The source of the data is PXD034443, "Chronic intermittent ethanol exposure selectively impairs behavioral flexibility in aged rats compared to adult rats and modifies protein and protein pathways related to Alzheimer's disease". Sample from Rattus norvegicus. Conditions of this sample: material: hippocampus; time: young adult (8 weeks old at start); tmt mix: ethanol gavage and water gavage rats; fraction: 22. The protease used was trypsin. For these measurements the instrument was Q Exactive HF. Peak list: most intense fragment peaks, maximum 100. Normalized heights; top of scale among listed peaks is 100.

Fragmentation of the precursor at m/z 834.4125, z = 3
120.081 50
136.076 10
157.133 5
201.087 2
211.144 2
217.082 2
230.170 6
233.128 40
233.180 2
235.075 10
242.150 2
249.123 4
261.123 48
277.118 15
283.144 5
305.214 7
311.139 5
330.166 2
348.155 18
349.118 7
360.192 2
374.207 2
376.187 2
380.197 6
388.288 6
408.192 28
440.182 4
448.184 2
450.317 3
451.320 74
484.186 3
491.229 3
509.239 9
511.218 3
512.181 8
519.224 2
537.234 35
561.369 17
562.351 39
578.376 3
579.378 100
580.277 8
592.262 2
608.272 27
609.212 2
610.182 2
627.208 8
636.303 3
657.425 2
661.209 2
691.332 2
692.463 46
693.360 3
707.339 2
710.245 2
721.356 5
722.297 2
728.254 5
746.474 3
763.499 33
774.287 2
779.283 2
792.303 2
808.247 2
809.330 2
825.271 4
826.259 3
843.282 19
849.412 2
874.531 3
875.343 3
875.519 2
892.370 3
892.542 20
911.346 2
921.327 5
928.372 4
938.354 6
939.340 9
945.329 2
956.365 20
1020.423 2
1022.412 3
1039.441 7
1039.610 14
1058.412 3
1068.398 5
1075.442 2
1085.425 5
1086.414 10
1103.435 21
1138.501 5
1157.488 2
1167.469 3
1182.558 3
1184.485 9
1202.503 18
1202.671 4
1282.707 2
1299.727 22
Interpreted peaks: 120.081 imm. F, 136.076 imm. Y, 201.087 int(EA), 217.082 int(DT), 233.128 int(PY-CO), 235.075 b2, 242.150 int(IQ), 249.123 int(FE-CO), 261.123 int(PY), 277.118 int(FE), 283.144 int(YF-CO), 305.214 whole tag, 311.139 int(YF), 330.166 int(TDL), 348.155 int(FEA), 349.118 b3, 360.192 int(VPY), 376.187 int(DLF), 408.192 int(PYF), 440.182 int(YFE), 448.184 b4-CH4SO, 451.320 y1, 484.186 a4, 511.218 int(YFEA), 512.181 b4, 537.234 int(PYFE), 561.369 y2-H2O, 562.351 y2-NH3, 579.378 y2, 608.272 int(PYFEA), 610.182 b5-NH3, 627.208 b5, 692.463 y3, 710.245 b6-H2O, 721.356 int(PYFEAI), 728.254 b6, 746.474 y4-NH3, 763.499 y4, 779.283 b7-CH4SO, 825.271 b7-H2O, 826.259 b7-NH3, 843.282 b7, 874.531 y5-H2O, 875.519 y5-NH3, 892.370 b8-CH4SO, 892.542 y5, 928.372 a8, 938.354 b8-H2O, 939.340 b8-NH3, 956.365 b8, 1039.441 b9-CH4SO, 1039.610 y6, 1075.442 a9, 1085.425 b9-H2O, 1086.414 b9-NH3, 1103.435 b9, 1138.501 b10-CH4SO, 1184.485 b10-H2O, 1202.503 b10, 1202.671 y7, 1282.707 y8-NH3, 1299.727 y8
Assignment: M[Oxidation]SNYDTDLFVPYFEAIQK[TMTpro]
Posterior probability: 0.99
Could also be: none close
Calculated monoisotopic mass: 2500.2157 Da; Mass error: +0.0 ppm; From protein: Alanine--tRNA ligase, cytoplasmic (Aars1, P50475)